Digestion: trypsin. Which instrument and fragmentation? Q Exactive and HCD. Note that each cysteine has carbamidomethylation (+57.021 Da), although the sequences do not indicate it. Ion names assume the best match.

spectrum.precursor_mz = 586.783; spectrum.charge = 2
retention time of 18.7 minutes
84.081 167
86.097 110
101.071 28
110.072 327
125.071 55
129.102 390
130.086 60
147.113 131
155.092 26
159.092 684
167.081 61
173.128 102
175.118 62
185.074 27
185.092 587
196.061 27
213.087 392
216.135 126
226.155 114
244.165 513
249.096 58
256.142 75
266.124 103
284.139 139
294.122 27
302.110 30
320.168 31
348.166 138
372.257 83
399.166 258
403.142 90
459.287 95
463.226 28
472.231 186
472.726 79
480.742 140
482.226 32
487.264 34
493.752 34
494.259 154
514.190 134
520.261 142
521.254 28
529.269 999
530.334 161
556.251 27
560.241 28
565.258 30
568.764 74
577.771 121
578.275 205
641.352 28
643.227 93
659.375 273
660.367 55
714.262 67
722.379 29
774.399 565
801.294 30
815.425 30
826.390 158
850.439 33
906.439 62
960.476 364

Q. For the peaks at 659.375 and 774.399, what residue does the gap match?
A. Here the gap is 115.024, a match for aspartate (D) with its residue mass of 115.027.

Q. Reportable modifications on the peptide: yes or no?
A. No.

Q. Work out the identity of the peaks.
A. 84.081: immonium K-NH3 | 129.102: y1-H2O | 130.086: y1-NH3 | 147.113: y1 | 159.092: immonium W | 185.092: a2 | 213.087: b2 | 216.135: internal-SK | 226.155: y2-H2O | 244.165: y2 | 256.142: internal-PW-CO | 284.139: internal-PW | 372.257: y3 | 399.166: b3 | 459.287: y4 | 472.231: y8-NH3^2 | 480.742: y8^2 | 514.190: b4 | 520.261: y9-H2O^2 | 529.269: y9^2 | 530.334: y5 | 577.771: precursor-H2O^2 | 578.275: precursor-NH3^2 | 641.352: y6-H2O | 643.227: b5 | 659.375: y6 | 714.262: b6 | 774.399: y7 | 801.294: b7 | 960.476: y8

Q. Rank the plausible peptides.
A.
* DPWDEASKPK, confident, 99%

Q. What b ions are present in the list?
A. b2, b3, b4, b5, b6 and b7.